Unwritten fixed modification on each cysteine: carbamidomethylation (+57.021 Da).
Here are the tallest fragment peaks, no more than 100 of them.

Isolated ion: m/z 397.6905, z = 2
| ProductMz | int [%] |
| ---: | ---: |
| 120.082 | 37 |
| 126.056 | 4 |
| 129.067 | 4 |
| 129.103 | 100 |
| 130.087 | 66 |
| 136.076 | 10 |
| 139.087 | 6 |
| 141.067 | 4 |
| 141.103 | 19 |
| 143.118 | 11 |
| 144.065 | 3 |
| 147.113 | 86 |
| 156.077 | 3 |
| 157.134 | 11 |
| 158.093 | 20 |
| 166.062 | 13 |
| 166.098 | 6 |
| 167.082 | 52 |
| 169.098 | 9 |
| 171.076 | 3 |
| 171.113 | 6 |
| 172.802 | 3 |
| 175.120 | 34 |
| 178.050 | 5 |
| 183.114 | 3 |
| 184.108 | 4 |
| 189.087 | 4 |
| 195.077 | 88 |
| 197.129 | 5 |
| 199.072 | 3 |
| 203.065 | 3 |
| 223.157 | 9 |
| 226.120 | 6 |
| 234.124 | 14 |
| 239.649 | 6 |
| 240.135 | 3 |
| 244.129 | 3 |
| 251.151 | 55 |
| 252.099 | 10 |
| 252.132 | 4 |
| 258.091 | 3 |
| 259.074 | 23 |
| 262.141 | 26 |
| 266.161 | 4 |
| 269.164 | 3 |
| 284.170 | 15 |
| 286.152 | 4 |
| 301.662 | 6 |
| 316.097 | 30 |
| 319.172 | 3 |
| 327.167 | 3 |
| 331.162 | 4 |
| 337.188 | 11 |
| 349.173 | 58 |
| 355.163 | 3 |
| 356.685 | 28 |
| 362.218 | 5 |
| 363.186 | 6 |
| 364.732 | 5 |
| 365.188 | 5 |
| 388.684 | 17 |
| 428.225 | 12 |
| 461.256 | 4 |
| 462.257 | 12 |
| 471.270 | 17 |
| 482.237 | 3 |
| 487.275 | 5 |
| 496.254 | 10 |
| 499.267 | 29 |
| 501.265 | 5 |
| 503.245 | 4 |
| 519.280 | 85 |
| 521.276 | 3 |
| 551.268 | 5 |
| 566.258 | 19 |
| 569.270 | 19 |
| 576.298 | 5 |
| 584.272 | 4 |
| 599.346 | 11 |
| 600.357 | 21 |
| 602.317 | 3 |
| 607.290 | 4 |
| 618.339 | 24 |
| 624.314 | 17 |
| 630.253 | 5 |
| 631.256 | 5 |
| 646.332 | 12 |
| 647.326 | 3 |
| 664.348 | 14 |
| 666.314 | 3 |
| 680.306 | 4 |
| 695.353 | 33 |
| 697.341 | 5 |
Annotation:
147.11: y1
262.14: y2
349.17: y3
462.26: y4
519.28: y5
666.31: y6
129.10: y1-H2O
130.09: y1-NH3
244.13: y2-H2O
331.16: y3-H2O
501.27: y5-H2O
602.32: y6-CH4SO
258.09: b2-H2O
259.07: b2-NH3
316.10: b3-NH3
584.27: b6-CH4SO
630.25: b6-H2O
388.68: prec-H2O++
Leading candidate: QM(ox)GLSDK (confidence 0.99)
Modifications: oxidation on M2; Chemical formula: C31H55N9O13S; Calculated mass: 793.3640 Da; Explained intensity: 38%; Cleavages seen: 6 of 6; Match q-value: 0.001; Order not shown by the fragments: none

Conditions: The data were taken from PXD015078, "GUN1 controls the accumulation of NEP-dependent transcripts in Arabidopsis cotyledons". The sample under study is from Arabidopsis thaliana. Experimental condition: strain: Col-0; genotype: wild type; material: seedlings (cotyledons); treatment: none (no lincomycin); time: 6 days after sowing; extract: soluble protein fraction. enzyme=trypsin. The peptides were measured on Q Exactive.